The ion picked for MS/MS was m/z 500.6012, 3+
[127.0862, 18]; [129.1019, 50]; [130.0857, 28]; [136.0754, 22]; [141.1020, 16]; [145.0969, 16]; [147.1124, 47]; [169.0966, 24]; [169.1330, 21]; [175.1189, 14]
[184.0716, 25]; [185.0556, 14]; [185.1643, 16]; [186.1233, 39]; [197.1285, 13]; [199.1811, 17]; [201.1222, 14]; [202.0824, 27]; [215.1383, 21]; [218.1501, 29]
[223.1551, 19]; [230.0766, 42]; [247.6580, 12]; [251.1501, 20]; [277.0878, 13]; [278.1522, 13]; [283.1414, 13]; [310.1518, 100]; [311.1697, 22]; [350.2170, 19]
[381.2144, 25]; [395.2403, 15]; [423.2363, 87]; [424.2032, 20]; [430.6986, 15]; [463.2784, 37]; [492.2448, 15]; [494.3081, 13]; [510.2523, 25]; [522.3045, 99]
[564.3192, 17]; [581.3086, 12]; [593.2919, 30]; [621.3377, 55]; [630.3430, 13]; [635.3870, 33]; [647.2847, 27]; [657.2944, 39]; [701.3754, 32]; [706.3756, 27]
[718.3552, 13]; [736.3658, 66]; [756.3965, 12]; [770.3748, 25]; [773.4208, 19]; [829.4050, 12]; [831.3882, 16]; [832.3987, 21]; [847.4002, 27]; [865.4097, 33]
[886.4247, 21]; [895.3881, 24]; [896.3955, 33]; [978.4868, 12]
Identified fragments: y1-H2O 129.1019 | y1-NH3 130.0857 | a2 145.0969 | y1 147.1124 | internal HI-CO 223.1551 | internal HI 251.1501 | y2 278.1522 | b3 310.1518 | y5²⁺ 311.1697 | internal HIV 350.2170 | a4 395.2403 | b4 423.2363 | y7-H2O²⁺ 424.2032 | y3 463.2784 | a5 494.3081 | b10-H2O²⁺ 510.2523 | b5 522.3045 | y4 564.3192 | y5 621.3377 | b6 635.3870 | y6-H2O 718.3552 | y6 736.3658 | y7-H2O 847.4002 | y7 865.4097 | y8 978.4868
Possible sequences:
- TAHIVLEDGTK(+57.02)MK [probable]
Calculated mass: 1498.7814 Da | Precursor mass error: +0.3 ppm | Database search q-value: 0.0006 | Source protein: Carbamoyl-phosphate synthase [ammonia], mitochondrial (Cps1, Q8C196) | Location: 45-57 | Neutral mass: 1498.782 Da | Residues whose order the peaks leave open: T1-H3

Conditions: The sample was sourced from Mus musculus. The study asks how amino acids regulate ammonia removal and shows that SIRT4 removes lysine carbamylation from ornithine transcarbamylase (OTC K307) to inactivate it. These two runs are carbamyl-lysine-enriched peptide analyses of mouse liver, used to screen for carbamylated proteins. Experimental condition: material: liver; extract: carbamyl-lysine peptide immunoenrichment. Protease for the digest: trypsin. The mass spectrometer used was Orbitrap Fusion Lumos, with HCD as the fragmentation method.